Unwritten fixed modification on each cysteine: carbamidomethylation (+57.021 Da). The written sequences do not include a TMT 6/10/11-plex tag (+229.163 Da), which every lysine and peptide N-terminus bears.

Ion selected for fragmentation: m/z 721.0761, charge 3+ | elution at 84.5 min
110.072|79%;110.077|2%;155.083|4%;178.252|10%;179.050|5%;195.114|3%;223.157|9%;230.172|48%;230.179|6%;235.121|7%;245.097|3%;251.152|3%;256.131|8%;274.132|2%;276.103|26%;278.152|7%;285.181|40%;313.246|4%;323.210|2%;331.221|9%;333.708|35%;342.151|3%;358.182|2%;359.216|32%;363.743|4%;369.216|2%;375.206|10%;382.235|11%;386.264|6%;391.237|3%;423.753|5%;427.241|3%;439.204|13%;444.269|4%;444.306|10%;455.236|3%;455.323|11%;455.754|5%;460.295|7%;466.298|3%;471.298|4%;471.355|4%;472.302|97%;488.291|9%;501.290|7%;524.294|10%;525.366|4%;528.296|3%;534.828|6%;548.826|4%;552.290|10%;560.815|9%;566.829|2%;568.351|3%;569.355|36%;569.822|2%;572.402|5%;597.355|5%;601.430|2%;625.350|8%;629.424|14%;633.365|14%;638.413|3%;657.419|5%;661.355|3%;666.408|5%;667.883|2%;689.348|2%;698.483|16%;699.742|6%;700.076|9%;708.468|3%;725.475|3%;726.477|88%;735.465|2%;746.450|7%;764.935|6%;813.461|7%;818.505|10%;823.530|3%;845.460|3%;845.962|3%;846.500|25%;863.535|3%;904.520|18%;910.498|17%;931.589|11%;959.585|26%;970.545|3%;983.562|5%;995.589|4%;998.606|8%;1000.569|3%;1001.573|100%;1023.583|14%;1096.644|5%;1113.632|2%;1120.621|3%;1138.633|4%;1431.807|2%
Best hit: ELPPPM(ox)LHPGTLKPC [98%]
Chemical formula: C92[13C]8H163N21[15N]2O25S2
Matched intensity: 74%
Bond coverage: 12 of 14
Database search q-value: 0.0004
Protein: tryptophan synthase (Dhaf_0861, B8FX38)
Protein's organism: Desulfitobacterium hafniense
Neutral mass: 2160.206 Da
Order taken from the database: P5-M6, G10-T11
Explained peaks:
  179.05 y1
  276.10 y2
  633.37 y3
  746.45 y4
  904.52 y6
  1001.57 y7
  501.29 y7++
  1138.63 y8
  569.82 y8++
  845.46 y13++
  359.22 b1
  472.30 b2
  569.36 b3
  666.41 b4
  910.50 b6
  1023.58 b7
  764.94 b12++
  983.56 y7-H2O
  1120.62 y8-H2O
  560.82 y8-H2O++
  1431.81 y11-CH4SO
  813.46 y13-CH4SO++
  846.50 b6-CH4SO
  959.59 b7-CH4SO
  1096.64 b8-CH4SO
  331.22 a1
  444.31 a2
  638.41 a4
  995.59 a7
  699.74 precursor-CH4SO+++
  155.08 internal PG
  195.11 internal PP
  223.16 internal LH-CO
  235.12 internal HP
  245.10 internal PM(ox)
  251.15 internal LH
  256.13 internal PGT
  342.15 internal PPM(ox)
  358.18 internal PM(ox)L
  369.22 internal PGTL
  439.20 internal PPPM(ox)
  455.24 internal PPM(ox)L
  455.32 internal KP
  471.36 internal LK
  552.29 internal PPPM(ox)L
  572.40 internal TLK
  629.42 internal GTLK
  689.35 internal PPPM(ox)LH
  726.48 internal PGTLK
  823.53 internal PGTLKP
  110.07 H immonium
  230.17 whole tag
  700.08 precursor-CH4SO+++ isotope
  845.96 y13++ isotope

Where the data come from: The sample material stems from Desulfitobacterium hafniense DCB-2. Recorded for this sample: strain: DCB-2; material: cells; extract: OFF-Gel peptide fraction; fraction: 09. The digesting enzyme was trypsin. The peptide ions were fragmented by HCD; the mass spectrometer was Orbitrap Fusion Lumos.